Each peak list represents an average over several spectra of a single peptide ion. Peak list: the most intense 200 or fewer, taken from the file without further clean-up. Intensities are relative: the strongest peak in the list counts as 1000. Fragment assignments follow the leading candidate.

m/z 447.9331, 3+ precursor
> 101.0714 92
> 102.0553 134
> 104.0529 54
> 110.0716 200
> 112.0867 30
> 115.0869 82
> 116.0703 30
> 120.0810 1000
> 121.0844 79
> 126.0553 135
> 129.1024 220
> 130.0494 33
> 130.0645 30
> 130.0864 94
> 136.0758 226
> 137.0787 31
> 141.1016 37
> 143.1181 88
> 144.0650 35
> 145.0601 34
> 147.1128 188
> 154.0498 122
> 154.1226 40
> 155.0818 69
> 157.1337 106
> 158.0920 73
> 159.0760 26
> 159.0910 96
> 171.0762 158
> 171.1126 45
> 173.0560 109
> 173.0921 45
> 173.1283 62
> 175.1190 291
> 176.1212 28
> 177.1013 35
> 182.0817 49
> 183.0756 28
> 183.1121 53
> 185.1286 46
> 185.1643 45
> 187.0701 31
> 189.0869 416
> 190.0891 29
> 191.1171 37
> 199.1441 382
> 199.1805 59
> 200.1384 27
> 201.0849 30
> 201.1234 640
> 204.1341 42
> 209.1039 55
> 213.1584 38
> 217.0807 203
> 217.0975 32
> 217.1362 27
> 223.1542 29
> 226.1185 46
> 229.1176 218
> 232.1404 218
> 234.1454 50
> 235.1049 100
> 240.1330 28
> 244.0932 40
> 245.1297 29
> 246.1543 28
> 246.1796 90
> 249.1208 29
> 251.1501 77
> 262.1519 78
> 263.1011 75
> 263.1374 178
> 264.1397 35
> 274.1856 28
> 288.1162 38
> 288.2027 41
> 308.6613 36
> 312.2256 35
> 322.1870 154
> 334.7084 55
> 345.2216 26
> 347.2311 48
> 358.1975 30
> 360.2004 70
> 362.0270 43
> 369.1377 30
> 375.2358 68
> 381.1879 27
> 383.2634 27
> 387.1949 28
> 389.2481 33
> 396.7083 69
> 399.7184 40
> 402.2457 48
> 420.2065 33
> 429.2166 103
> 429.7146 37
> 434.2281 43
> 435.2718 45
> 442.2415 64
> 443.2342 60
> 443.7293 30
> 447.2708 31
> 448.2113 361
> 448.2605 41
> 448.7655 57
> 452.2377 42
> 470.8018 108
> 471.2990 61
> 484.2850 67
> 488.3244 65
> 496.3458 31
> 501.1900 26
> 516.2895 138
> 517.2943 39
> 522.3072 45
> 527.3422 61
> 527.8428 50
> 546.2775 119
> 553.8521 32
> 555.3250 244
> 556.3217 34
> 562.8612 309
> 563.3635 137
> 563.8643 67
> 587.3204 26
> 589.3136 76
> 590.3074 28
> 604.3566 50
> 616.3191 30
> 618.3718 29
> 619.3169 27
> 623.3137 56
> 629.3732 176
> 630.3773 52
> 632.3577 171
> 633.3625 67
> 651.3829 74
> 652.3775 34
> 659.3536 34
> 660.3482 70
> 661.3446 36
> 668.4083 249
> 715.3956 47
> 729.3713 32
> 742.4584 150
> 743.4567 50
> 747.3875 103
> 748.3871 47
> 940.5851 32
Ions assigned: {"175.1190": "y1", "288.2027": "y2", "402.2457": "y3", "516.2895": "y4", "629.3732": "y5", "742.4584": "y6", "217.0807": "b2", "288.1162": "b3", "158.0920": "y1-NH3", "189.0869": "a2", "102.0553": "Imm-E", "112.0867": "Imm-R-NH3", "176.1212": "y1 M+1", "190.0891": "a2 M+1", "517.2943": "y4 M+1", "630.3773": "y5 M+1", "743.4567": "y6 M+1"}
Hits:
1. SEALK(pam)ILNNIR: almost certain, 99%
Formula: C58H104N18O18 | Share of listed intensity explained: 15% | Source protein: DNA-binding protein H-NS (hns, P0ACF8) | Protein positions: 2-12 | Taxon: Escherichia coli | Residues whose order the peaks leave open: S1-E2, L4-K5

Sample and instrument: In terms of species, the sample is from Escherichia coli. Fragmentation by HCD.